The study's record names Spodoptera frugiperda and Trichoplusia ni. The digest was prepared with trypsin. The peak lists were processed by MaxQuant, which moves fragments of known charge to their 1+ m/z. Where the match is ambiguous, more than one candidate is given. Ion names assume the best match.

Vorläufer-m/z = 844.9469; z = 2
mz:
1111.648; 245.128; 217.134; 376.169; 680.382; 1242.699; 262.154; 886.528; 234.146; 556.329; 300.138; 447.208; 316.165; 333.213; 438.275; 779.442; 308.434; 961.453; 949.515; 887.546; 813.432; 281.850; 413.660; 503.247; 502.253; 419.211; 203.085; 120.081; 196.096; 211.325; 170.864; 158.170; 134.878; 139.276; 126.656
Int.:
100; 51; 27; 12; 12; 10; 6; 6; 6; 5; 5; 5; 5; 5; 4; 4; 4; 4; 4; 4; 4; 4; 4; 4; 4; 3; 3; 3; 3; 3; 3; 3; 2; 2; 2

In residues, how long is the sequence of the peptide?
Peptide length = 15 residues.

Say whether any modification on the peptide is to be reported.
No modification to report.

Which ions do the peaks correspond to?
120.081 is immonium F; 203.085 is b2; 217.134 is int. PF-CO; 234.146 is y2; 245.128 is int. PF; 300.138 is b3; 316.165 is int. APF; 333.213 is y3; 376.169 is int. PFM; 419.211 is a4; 438.275 is int. PQIV; 447.208 is b4; 556.329 is y10^2; 886.528 is y8; 1111.648 is y10; 1242.699 is y11

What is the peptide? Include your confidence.
MAPFMPQIVNQVVSK
Match probability: 99%
Also possible: n/a

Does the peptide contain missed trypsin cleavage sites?
None.